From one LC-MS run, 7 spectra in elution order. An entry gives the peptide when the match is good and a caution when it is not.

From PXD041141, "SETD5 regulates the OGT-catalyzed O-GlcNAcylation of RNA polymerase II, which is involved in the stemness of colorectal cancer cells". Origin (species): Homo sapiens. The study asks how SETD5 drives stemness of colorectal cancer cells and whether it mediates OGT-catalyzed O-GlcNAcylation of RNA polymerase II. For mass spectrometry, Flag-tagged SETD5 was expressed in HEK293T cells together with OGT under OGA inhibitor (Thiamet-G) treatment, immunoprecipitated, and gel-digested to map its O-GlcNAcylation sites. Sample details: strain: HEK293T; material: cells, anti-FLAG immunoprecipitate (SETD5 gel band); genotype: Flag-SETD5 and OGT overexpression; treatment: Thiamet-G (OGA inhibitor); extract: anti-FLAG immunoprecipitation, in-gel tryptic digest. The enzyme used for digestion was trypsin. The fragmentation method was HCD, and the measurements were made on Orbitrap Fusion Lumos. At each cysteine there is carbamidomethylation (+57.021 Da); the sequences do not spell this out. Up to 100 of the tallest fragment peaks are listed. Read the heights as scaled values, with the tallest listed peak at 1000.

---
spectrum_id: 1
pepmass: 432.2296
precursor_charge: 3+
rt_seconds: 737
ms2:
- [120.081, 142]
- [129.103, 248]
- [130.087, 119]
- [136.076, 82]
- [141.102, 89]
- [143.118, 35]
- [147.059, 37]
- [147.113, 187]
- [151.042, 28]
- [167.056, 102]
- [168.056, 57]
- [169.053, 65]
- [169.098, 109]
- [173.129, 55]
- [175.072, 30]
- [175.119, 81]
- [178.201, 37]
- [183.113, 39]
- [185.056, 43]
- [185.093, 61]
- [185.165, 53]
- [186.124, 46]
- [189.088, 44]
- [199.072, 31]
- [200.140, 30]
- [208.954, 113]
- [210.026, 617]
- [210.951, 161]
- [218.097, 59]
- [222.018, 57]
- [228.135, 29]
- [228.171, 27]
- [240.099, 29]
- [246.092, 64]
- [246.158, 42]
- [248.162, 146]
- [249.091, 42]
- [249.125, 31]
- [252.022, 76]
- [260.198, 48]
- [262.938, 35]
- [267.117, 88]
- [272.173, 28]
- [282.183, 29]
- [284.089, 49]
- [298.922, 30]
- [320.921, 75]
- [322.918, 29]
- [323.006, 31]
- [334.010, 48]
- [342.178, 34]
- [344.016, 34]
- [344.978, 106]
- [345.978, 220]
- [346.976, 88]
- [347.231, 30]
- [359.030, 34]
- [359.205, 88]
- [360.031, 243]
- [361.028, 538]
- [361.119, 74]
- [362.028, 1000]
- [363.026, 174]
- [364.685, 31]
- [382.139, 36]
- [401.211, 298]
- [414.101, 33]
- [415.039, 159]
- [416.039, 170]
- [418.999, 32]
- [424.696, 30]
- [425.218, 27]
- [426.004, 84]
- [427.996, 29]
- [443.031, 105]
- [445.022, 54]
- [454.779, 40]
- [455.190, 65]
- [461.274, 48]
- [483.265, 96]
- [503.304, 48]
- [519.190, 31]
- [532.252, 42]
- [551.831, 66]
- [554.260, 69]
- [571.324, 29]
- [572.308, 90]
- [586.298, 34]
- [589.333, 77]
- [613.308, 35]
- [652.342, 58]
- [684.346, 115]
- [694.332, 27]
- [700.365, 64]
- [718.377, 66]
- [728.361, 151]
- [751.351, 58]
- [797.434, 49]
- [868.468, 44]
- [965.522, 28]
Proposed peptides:
  LSEPAIATNHNK - 0.90
Fragment annotation: {"129.103": "y1-H2O", "130.087": "y1-NH3", "147.113": "y1", "173.129": "a2", "183.113": "b2-H2O", "483.265": "y9(2+)", "613.308": "y5", "684.346": "y6", "797.434": "y7", "868.468": "y8", "965.522": "y9"}

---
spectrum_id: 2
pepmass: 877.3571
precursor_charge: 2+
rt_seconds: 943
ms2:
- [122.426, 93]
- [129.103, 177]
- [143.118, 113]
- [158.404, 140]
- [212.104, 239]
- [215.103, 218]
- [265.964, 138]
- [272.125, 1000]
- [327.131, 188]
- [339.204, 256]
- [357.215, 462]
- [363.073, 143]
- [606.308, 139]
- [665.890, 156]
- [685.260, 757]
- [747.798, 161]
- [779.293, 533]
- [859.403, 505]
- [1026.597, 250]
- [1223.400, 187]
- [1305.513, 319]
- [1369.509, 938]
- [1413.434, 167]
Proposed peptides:
  VDGIPNDSSDSEM[Oxidation]EDK - 0.60
Fragment annotation: {"129.103": "y1-H2O", "212.104": "internal PN", "215.103": "b2", "272.125": "b3", "327.131": "internal PND", "685.260": "y12(2+)", "1305.513": "y12-CH4SO", "1369.509": "y12"}

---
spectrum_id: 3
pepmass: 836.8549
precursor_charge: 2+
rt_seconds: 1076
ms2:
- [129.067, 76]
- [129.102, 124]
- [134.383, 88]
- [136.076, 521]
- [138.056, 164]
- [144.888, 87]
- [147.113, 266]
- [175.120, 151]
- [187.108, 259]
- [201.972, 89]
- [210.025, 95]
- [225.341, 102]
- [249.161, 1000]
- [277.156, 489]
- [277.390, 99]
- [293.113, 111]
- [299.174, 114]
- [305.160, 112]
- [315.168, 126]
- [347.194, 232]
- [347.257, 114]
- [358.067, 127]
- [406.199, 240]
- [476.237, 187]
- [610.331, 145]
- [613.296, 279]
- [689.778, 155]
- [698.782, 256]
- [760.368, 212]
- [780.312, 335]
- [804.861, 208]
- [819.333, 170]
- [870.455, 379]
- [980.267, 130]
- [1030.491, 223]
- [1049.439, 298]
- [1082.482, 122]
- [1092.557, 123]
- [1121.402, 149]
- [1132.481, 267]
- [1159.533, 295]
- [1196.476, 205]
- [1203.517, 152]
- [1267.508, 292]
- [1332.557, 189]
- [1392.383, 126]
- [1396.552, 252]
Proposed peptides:
  LYEAM[Oxidation]CEFHEAEK - 0.99
Fragment annotation: {"129.102": "y1-H2O", "136.076": "immonium Y", "147.113": "y1", "249.161": "a2", "277.156": "b2", "293.113": "internal YE", "347.194": "y3", "406.199": "b3", "476.237": "y4", "613.296": "y5", "689.778": "y11-H2O(2+)", "698.782": "y11(2+)", "760.368": "y6", "780.312": "y12(2+)", "804.861": "prec-CH4SO(2+)", "1049.439": "y8", "1132.481": "y9-CH4SO", "1196.476": "y9", "1203.517": "y10-CH4SO", "1267.508": "y10", "1332.557": "y11-CH4SO", "1396.552": "y11"}

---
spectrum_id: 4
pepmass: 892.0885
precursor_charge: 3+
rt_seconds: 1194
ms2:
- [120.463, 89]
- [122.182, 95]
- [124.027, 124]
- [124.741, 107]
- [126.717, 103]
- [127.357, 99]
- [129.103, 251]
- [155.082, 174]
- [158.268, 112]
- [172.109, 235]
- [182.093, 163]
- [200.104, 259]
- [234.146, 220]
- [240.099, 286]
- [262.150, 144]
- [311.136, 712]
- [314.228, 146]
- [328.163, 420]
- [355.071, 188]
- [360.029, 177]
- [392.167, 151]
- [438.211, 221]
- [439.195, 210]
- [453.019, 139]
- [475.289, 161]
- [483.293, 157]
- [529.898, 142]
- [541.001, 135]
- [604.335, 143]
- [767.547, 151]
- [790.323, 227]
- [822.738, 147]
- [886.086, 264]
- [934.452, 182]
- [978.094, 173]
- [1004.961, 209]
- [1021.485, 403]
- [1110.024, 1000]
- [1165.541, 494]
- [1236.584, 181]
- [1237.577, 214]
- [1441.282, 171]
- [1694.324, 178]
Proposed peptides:
  QAQQPLGIEDKDDSQSSQDELQSK - 0.90
Fragment annotation: {"129.103": "y1-H2O", "172.109": "a2", "182.093": "b2-H2O", "200.104": "b2", "234.146": "y2", "311.136": "b3-NH3", "328.163": "b3", "438.211": "b4-H2O", "439.195": "b4-NH3", "475.289": "y4", "604.335": "y5", "886.086": "prec-H2O(3+)", "934.452": "y8", "1004.961": "y18(2+)", "1021.485": "y9", "1110.024": "y20(2+)", "1165.541": "y21-NH3(2+)", "1236.584": "y11", "1237.577": "y11 13C"}

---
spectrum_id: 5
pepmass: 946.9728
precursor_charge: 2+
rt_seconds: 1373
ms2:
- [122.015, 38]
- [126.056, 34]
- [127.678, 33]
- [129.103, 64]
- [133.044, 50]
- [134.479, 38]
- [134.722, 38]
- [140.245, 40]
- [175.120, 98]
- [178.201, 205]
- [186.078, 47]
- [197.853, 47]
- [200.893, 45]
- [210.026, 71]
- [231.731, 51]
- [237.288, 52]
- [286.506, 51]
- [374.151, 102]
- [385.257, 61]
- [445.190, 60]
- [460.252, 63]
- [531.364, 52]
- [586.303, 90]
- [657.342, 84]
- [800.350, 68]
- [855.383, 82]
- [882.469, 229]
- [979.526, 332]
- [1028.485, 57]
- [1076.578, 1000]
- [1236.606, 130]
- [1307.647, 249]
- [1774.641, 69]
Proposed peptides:
  VLCNVACPPPPVEGQQK - 0.90
Fragment annotation: {"129.103": "y1-H2O", "133.044": "immonium C(cam)", "374.151": "internal CNV", "445.190": "internal CNVA", "460.252": "y4", "586.303": "b5", "657.342": "b6", "800.350": "b7-NH3", "882.469": "y8", "979.526": "y9", "1076.578": "y10", "1236.606": "y11", "1307.647": "y12"}

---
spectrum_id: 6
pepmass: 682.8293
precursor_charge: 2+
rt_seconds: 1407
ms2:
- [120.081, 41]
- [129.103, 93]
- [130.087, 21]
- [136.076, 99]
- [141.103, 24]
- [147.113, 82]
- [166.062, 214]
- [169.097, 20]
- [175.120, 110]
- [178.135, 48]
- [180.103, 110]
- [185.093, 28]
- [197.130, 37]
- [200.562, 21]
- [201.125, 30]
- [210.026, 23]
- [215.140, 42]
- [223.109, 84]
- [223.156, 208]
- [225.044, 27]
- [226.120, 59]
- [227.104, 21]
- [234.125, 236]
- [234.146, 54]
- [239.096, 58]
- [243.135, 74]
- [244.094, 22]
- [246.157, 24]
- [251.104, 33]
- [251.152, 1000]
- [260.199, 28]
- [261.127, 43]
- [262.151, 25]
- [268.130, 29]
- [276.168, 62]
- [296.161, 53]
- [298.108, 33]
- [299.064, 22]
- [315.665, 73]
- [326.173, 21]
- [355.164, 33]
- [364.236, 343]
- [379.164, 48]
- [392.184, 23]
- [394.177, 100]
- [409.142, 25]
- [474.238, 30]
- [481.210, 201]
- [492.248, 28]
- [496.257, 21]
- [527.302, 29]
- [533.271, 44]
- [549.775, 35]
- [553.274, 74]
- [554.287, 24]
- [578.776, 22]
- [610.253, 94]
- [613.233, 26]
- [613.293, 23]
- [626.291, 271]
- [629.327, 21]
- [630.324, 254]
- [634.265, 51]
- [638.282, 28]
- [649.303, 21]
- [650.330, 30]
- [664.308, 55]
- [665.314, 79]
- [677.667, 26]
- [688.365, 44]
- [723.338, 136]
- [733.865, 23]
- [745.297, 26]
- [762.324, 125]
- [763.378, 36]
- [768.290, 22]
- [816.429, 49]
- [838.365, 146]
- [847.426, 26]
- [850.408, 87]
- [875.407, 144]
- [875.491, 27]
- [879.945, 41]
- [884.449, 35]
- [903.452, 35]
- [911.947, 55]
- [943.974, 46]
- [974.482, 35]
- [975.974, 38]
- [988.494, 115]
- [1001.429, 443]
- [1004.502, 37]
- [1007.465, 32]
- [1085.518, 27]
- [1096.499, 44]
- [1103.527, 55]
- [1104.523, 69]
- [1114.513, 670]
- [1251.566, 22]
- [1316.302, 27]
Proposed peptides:
  LHLYDIESCSK - 0.99
Fragment annotation: {"129.103": "y1-H2O", "130.087": "y1-NH3", "136.076": "immonium Y", "147.113": "y1", "215.140": "internal IE-CO", "223.156": "a2", "234.146": "y2", "243.135": "internal IE", "251.152": "b2", "364.236": "b3", "392.184": "internal LYD", "394.177": "y3", "481.210": "y4", "527.302": "b4", "610.253": "y5", "626.291": "y10(2+)", "723.338": "y6", "838.365": "y7", "884.449": "b7", "1001.429": "y8", "1096.499": "y9-H2O", "1114.513": "y9", "1251.566": "y10"}

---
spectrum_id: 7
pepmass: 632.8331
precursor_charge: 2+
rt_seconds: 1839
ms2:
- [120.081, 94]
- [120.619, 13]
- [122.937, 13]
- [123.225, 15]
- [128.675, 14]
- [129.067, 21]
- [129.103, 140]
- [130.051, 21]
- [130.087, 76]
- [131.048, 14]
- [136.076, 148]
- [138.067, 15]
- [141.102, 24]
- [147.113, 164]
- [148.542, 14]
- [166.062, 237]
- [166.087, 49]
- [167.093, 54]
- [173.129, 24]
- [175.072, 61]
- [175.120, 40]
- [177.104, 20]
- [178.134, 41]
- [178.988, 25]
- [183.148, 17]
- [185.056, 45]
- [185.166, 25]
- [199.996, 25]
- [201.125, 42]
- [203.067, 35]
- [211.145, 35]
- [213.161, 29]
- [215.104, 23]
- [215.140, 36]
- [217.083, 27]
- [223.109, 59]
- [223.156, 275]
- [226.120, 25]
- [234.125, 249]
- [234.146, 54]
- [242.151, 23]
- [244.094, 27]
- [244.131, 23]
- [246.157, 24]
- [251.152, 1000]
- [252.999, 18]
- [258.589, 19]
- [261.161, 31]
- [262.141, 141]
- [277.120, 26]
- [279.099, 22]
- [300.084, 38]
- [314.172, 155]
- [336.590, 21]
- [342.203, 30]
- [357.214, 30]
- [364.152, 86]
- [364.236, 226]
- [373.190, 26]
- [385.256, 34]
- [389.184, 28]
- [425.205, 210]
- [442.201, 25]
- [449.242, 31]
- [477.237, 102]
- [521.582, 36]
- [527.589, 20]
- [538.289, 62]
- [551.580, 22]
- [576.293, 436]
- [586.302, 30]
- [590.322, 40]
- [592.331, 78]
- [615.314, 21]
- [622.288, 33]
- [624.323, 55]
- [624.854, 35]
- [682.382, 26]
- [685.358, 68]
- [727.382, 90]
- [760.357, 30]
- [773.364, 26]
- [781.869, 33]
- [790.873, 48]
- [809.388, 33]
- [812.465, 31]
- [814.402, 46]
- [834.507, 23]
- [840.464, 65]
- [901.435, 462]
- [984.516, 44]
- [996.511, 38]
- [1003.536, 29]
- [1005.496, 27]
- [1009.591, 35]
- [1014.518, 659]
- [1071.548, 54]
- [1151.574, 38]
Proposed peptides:
  LHISEFLYDK - 0.99
Fragment annotation: {"120.081": "immonium F", "129.103": "y1-H2O", "130.087": "y1-NH3", "136.076": "immonium Y", "147.113": "y1", "173.129": "internal IS-CO", "201.125": "internal IS", "217.083": "internal SE", "223.156": "a2", "244.131": "y2-H2O", "251.152": "b2", "261.161": "internal FL", "262.141": "y2", "277.120": "internal EF", "279.099": "internal YD", "364.152": "internal SEF", "364.236": "b3", "425.205": "y3", "477.237": "internal ISEF", "538.289": "y4", "576.293": "y9(2+)", "624.323": "prec-NH3(2+)", "685.358": "y5", "727.382": "b6", "812.465": "a7", "814.402": "y6", "840.464": "b7", "901.435": "y7", "996.511": "y8-H2O", "1003.536": "b8", "1014.518": "y8", "1151.574": "y9"}